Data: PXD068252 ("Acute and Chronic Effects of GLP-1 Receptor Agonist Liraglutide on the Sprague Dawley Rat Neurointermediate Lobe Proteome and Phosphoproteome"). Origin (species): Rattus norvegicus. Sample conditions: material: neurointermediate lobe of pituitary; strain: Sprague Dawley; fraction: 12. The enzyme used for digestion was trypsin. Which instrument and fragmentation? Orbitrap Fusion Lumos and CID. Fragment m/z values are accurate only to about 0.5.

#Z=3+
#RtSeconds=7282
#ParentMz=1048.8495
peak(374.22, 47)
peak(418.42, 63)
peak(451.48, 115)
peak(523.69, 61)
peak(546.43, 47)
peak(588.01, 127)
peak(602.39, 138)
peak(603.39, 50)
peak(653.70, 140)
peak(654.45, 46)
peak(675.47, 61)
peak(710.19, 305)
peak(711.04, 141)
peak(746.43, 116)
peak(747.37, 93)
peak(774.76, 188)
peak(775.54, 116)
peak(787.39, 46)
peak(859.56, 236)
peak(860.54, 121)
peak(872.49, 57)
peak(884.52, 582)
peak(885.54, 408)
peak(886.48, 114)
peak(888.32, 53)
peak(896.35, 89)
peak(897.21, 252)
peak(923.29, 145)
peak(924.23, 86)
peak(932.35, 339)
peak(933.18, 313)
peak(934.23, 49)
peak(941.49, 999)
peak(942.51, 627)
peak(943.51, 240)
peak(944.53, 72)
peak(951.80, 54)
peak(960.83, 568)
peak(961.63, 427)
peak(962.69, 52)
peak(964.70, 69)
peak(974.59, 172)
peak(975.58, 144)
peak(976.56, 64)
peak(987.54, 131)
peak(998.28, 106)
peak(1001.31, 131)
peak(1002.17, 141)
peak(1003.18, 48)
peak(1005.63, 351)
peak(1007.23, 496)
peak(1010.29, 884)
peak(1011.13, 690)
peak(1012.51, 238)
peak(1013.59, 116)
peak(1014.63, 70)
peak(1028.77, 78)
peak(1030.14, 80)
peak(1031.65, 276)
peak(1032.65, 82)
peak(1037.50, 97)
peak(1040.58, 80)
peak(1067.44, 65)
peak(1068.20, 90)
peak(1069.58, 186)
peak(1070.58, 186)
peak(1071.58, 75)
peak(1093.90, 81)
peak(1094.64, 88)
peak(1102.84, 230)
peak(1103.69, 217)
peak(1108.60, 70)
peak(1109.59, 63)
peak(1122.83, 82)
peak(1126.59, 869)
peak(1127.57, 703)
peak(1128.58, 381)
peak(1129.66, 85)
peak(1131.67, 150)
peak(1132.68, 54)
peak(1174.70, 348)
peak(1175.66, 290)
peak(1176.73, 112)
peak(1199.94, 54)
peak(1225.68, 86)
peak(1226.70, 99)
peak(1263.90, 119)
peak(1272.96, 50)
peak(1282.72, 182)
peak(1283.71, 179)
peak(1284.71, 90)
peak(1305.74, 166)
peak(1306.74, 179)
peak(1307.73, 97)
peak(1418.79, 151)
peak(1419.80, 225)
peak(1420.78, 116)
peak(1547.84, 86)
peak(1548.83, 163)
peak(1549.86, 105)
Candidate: (tmtpro)-LQEALDAEMLEDEAGVGGAGPGGAC(triox)K(tmtpro), 90%
Chemical formula: C118[13C]14H216N30[15N]4O49S2
Calculated monoisotopic mass: 3143.5248 Da
Matched intensity: 50%
Cleavages seen: 20 of 25
Source protein: Heterogeneous nuclear ribonucleoprotein U-like protein 2 (Hnrnpul2, A6HZV0)
Organism: Rattus norvegicus
Residues whose order the peaks leave open: A7-E8, D12-A14, G22-A24
Assignments: y(1) at 451.48 | y(2) at 602.39 | y(5) at 787.39 | y(6) at 884.52 | y(7) at 941.49 | y(8) at 1012.51 | y(9) at 1069.58 | y(10) at 1126.59 | y(11) at 1225.68 | y(12) at 1282.72 | b(1) at 418.42 | b(2) at 546.43 | b(3) at 675.47 | b(4) at 746.43 | b(5) at 859.56 | b(6) at 974.59 | b(8) at 1174.70 | b(9) at 1305.74 | b(10) at 1418.79 | b(11) at 1547.84 | b(14)++ at 932.35 | b(15)++ at 960.83 | b(16)++ at 1010.29 | b(19)++ at 1102.84 | y(10)-H2O at 1108.60 | y(2) isotope at 603.39 | b(5) isotope at 860.54 | y(6) isotope at 885.54 | y(7) isotope at 942.51 | y(8) isotope at 1013.59 | y(10) isotope at 1127.57 | b(8) isotope at 1175.66 | y(12) isotope at 1283.71